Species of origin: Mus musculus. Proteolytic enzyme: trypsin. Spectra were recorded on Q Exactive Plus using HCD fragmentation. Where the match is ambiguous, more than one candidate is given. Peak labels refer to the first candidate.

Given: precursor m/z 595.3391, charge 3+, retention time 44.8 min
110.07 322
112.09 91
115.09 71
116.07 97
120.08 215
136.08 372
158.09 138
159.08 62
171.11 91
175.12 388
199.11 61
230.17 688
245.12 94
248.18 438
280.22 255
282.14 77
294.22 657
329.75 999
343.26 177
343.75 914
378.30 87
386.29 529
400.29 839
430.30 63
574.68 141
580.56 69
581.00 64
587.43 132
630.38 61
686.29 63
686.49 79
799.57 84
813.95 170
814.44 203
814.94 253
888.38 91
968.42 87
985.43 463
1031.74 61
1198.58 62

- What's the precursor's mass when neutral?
  1782.995 Da, which is the difference m/z − 1.00728 multiplied by 3.

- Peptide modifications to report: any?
  Yes, as follows: a TMT 6/10/11-plex tag on the N-terminus, a TMT 6/10/11-plex tag on K1 and carbamidomethylation on C7.

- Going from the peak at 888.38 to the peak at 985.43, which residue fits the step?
  The residue mass of proline (P) is 97.05, which matches the gap of 97.05.

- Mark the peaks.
  175.12,y1
686.29,y5
888.38,y7
985.43,y8
587.43,b1
294.22,b1(2+)
686.49,b2
343.75,b2(2+)
799.57,b3
400.29,b3(2+)
158.09,y1-17
245.12,y2-17
968.42,y8-17
171.11,int. PT-28
199.11,int. PT
112.09,imm(R-17)
136.08,imm(Y)
230.17,intact tag

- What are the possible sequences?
  (+229.16)-K(+229.16)VIPTTC(+57.02)TYSR
Probability: 99%
Also possible: nothing close

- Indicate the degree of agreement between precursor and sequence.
  The mass error is -6.3 ppm, as the calculated m/z is 595.3429.

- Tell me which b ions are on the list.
  b1, b2 and b3.

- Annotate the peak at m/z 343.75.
  The ion at m/z 343.75 is b2(2+), corresponding to the first 2 residues (KV), charge 2+.